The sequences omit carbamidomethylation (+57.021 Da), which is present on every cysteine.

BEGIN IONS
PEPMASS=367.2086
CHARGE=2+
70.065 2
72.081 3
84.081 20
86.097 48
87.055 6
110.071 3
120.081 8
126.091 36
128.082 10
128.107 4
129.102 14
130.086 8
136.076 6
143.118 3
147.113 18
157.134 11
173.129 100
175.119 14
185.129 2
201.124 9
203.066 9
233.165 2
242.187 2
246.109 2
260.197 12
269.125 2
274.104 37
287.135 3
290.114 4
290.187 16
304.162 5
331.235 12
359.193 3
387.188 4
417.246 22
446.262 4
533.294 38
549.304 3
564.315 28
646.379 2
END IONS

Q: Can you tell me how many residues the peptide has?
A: 7 residues.

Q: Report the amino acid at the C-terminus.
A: Lysine, symbol K.

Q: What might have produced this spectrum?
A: SISN[+0.9840]ALK
How sure: 99%
Alternative assignments: none close

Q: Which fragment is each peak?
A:
m/z 84.081: imm. K-NH3
m/z 86.097: imm. L/I
m/z 129.102: y1-H2O+
m/z 130.086: y1-NH3+
m/z 147.113: y1+
m/z 157.134: internal AL-CO
m/z 173.129: a2+
m/z 185.129: internal AL
m/z 201.124: b2+
m/z 203.066: internal SN[+0.9840]
m/z 242.187: y2-H2O+
m/z 260.197: y2+
m/z 274.104: internal SN[+0.9840]A
m/z 331.235: y3+
m/z 387.188: internal ISN[+0.9840]A
m/z 446.262: y4+
m/z 533.294: y5+
m/z 646.379: y6+

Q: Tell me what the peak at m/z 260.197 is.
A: It is y2+ at m/z 260.197: the last 2 residues (LK), charge 1+.

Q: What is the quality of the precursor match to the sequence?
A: The error is +1.2 ppm relative to the theoretical m/z of 367.2082.

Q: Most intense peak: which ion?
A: Assignment for m/z 173.129: a2+, i.e. the first 2 residues (SI), charge 1+, minus CO.

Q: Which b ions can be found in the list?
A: b2.